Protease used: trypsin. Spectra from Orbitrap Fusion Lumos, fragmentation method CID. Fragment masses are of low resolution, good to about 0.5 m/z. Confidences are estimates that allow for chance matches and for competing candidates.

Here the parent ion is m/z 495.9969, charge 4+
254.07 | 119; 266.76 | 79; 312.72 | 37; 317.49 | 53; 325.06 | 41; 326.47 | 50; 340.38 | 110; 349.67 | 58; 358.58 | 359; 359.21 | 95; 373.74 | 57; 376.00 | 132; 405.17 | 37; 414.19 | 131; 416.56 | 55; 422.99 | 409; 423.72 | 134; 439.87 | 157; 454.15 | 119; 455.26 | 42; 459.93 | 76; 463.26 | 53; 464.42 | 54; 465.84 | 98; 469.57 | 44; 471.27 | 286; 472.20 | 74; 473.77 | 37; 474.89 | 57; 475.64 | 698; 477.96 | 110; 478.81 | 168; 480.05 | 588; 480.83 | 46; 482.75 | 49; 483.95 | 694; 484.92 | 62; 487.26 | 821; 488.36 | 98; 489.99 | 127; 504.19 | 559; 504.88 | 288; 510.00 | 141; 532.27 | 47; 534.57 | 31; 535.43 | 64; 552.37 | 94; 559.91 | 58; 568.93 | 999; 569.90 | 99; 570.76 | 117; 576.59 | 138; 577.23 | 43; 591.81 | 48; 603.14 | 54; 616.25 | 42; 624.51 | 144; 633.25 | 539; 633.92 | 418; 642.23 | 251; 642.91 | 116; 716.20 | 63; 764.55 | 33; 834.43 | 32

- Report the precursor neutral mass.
  The value is 1979.958 Da, the product of (m/z − 1.00728) and 4.

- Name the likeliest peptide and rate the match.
  RPAEDM[Oxidation]EEEQAFK[TMT6plex]R
Assignment confidence: high
Close rivals: -

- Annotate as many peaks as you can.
  b2 254.07, b3 325.06, y3^2 340.38, b6^2 358.58, b7-H2O^2 414.19, b7^2 422.99, y5^2 439.87, b4 454.15, b4 M+1 455.26, b8-H2O^2 478.81, y6^2 or y10-H2O^3 504.19, y10^3 510.00, y2 532.27, b9^2 552.37, y7^2 568.93, b10^2 616.25, y8^2 633.25, b11-H2O^2 642.91, b6 716.20

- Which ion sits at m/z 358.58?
  Peak m/z 358.58 -> b6^2: the first 6 residues (RPAEDM), charge 2+.

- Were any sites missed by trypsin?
  The count is 1, after K13.

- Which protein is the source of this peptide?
  Heterogeneous nuclear ribonucleoprotein K (HNRNPK, P61978), residues 22 to 35.

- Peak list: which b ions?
  b2, b3, b4, b6, b7, b9 and b10.